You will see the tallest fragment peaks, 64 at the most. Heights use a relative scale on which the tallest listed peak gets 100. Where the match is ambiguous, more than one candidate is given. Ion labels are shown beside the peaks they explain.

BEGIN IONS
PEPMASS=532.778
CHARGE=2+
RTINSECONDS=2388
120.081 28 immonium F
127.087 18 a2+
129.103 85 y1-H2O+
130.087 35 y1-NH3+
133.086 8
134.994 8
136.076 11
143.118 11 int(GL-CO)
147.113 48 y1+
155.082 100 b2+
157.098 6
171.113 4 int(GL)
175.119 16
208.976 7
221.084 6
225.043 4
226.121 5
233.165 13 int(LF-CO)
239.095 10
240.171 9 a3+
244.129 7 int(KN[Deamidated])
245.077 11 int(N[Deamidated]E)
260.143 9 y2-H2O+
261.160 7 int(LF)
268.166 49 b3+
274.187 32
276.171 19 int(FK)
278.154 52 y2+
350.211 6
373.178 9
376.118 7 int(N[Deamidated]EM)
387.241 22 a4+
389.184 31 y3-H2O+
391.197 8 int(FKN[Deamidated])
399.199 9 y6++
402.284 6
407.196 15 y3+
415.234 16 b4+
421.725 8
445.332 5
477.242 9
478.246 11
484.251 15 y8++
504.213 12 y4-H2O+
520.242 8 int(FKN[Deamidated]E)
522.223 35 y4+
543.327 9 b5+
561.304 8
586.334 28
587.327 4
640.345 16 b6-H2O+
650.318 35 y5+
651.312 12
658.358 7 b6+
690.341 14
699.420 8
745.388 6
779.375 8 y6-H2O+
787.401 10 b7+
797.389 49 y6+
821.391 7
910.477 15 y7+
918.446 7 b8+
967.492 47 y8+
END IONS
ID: PGLFKN[Deamidated]EMK
Conf.: 99%
Intensity explained: 78% | Cleavages seen: 8 of 8 | From protein: Polycomb complex protein BMI-1 (BMI1, P35226) | Residues: 84-92 | Measured neutral mass: 1063.541 Da

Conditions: Species: Homo sapiens. Method used for fragmentation: HCD.